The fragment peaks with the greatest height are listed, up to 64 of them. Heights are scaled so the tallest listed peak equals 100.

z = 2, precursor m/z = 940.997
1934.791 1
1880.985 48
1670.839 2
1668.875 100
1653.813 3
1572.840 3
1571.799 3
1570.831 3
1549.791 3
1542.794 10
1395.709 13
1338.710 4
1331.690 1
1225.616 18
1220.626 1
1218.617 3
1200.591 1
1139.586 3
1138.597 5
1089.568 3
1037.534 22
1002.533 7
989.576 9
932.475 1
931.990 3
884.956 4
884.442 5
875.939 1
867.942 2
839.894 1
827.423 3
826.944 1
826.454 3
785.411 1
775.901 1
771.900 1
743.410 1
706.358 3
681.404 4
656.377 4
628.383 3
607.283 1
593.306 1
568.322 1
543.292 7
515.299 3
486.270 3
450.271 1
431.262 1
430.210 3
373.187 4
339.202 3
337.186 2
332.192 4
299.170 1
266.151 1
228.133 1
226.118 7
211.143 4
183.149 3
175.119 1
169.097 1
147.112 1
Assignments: 147.11 -> y1, 332.19 -> y3, 431.26 -> y4, 568.32 -> y5, 681.40 -> y6, 1037.53 -> y10, 1138.60 -> y11, 1225.62 -> y12, 1338.71 -> y13, 1395.71 -> y14, 1542.79 -> y15, 771.90 -> y15^2+, 1670.84 -> y16, 884.44 -> y17^2+, 211.14 -> b2, 339.20 -> b3, 486.27 -> b4, 543.29 -> b5, 656.38 -> b6, 743.41 -> b7, 1200.59 -> b12, 1549.79 -> b15, 867.94 -> b17^2+, 1653.81 -> y16-17, 875.94 -> y17-17^2+, 826.45 -> b8-18, 827.42 -> b8-17, 183.15 -> a2, 515.30 -> a5, 628.38 -> a6, 931.99 -> precursor-18^2+, 932.48 -> precursor-17^2+, 1880.99 -> precursor, 373.19 -> int. PQF, 430.21 -> int. PQFG, 607.28 -> int. PGSDLH
What it could be:
- LPQFGISTPGSDLHVNAK: 99%
Bonds covered: 13 of 17
Species: Homo sapiens
Order not shown by the fragments: P9-D12, N16-A17

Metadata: In terms of species, the sample is from Homo sapiens. The study develops a BioID proximity-labelling design for endogenous p53 in which a T2A-BirA* module is knocked into the TP53 locus and a base editor converts T2A cleavage into a p53-BirA* fusion, giving isogenic control and bait populations. Endogenous-design samples are compared with forced overexpression of p53-BirA* and parental controls by label-free quantification after doxorubicin treatment, in biological triplicate. HCT116 cells, doxorubicin 1 µM and biotin 50 µM for 24 h, RIPA lysis, streptavidin bead enrichment of biotinylated proteins, on-bead trypsin digestion, label-free LC-MS/MS on Q Exactive (HCD). Sample details: strain: HCT116; material: cells; treatment: doxorubicin and biotin; dose: doxorubicin 1 µM; biotin 50 µM; time: 24 h; medium: McCoy's 5A with dialyzed FBS; extract: streptavidin enrichment of biotinylated proteins. The proteins underwent trypsin digestion. Acquisition was done on Q Exactive. The peak lists were processed by MaxQuant, which moves fragments of known charge to their 1+ m/z.